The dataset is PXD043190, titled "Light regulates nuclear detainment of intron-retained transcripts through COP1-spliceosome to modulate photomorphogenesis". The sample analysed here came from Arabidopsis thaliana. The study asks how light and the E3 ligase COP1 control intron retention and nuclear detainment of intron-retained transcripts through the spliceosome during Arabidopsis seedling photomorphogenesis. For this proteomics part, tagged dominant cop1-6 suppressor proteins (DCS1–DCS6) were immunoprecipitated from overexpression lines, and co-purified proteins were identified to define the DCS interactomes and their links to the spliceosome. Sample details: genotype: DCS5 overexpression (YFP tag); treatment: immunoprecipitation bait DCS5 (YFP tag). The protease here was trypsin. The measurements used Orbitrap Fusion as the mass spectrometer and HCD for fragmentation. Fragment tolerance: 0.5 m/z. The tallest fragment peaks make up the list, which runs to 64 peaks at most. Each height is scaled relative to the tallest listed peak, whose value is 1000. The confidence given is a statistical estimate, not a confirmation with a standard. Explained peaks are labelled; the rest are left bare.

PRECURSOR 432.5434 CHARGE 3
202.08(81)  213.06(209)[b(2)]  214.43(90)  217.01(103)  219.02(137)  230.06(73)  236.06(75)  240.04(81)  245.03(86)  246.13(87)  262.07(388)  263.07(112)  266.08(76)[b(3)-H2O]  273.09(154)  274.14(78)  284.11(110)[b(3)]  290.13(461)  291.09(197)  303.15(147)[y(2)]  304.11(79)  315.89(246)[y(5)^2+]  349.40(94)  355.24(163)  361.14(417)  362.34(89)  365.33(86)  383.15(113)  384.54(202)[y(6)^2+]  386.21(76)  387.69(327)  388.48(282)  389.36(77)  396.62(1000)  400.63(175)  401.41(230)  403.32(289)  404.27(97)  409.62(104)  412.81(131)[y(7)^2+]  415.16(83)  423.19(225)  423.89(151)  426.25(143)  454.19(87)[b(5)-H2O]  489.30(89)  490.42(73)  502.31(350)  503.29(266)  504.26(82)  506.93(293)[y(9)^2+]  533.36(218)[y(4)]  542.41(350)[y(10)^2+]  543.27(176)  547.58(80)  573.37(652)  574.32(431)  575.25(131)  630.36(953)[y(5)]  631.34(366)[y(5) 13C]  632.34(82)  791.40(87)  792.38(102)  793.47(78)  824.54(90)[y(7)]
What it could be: {"DPAGMGHPTEKR": "secure"}
Modifications: none | Formula: C53H86N18O18S | Precursor error: -0.3 ppm | Backbone bonds with an ion: 7 of 11 | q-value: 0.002 | Neutral mass: 1294.608 Da | Order not shown by the fragments: D1-P2, G4-M5, T9-E10, K11-R12